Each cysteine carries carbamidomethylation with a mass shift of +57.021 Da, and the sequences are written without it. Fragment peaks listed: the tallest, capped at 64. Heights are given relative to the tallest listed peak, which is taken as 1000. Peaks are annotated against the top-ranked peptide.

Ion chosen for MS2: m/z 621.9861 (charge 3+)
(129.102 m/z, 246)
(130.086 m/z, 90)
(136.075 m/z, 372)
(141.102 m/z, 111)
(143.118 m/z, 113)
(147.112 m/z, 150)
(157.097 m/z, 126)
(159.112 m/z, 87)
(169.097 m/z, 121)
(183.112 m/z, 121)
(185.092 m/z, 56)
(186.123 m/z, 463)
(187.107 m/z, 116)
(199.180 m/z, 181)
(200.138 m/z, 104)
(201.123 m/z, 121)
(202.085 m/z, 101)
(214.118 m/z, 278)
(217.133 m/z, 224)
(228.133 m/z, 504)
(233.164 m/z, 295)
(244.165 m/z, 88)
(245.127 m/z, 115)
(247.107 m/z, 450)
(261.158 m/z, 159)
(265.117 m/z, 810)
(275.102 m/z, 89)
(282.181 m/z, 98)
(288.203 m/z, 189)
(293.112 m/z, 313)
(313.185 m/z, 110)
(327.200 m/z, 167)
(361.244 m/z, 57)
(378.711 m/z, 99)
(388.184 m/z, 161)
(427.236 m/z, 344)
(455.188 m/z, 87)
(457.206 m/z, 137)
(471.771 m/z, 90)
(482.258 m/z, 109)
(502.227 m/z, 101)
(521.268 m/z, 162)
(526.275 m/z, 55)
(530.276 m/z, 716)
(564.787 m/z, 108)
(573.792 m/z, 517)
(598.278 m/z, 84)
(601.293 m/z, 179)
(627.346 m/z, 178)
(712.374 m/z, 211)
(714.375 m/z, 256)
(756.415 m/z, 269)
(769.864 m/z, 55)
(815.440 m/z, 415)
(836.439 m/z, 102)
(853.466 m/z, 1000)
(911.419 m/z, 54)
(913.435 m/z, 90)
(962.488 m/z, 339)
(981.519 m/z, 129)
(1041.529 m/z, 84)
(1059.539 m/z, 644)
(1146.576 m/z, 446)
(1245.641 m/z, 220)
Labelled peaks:
m/z 265.117: a2
m/z 530.276: y9^2+
m/z 1059.539: y9
m/z 573.792: y10^2+
m/z 228.133: internal LN
m/z 186.123: internal NV-CO
m/z 1146.576: y10
m/z 136.075: imm. Y
m/z 962.488: y8
m/z 293.112: b2
m/z 214.118: internal NV
m/z 714.375: y6
m/z 129.102: y1-H2O
m/z 217.133: internal PF-CO
m/z 1245.641: y11
m/z 601.293: b5-H2O
m/z 627.346: y5
m/z 327.200: internal LNV
m/z 521.268: y9-H2O^2+
m/z 388.184: b3-H2O
m/z 147.112: y1
m/z 157.097: internal SP-CO
m/z 169.097: internal VS-H2O
m/z 187.107: internal VS
m/z 245.127: internal PF
m/z 313.185: internal NVV
m/z 564.787: y10-H2O^2+
m/z 200.138: internal LN-CO
m/z 502.227: b4-H2O
m/z 130.086: y1-NH3
m/z 275.102: b2-H2O
m/z 159.112: internal VS-CO
m/z 455.188: internal TSHE
m/z 1041.529: y9-H2O
m/z 361.244: y3
m/z 185.092: internal SP
Proposed peptides:
  EYLNVVSPFTSHETLK	high, 99%
Mods: none | Calculated mass: 1862.9414 Da | Intensity explained: 63% | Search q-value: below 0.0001 | Protein's organism: Saccharomyces cerevisiae | Stretches of unproven order: E1-Y2, L3-V5, F9-T10, H12-E13, T14-L15

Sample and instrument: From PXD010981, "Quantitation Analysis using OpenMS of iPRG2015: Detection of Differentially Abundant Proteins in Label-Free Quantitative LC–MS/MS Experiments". The sample analysed here came from Saccharomyces cerevisiae. Sample conditions: strain: S288c (ATCC 204508); material: tryptic digest of whole cells with spiked-in protein digests; spike-in mixture: sample 1. Protein digestion was performed with trypsin. Spectra were acquired by HCD fragmentation; the instrument was Q Exactive.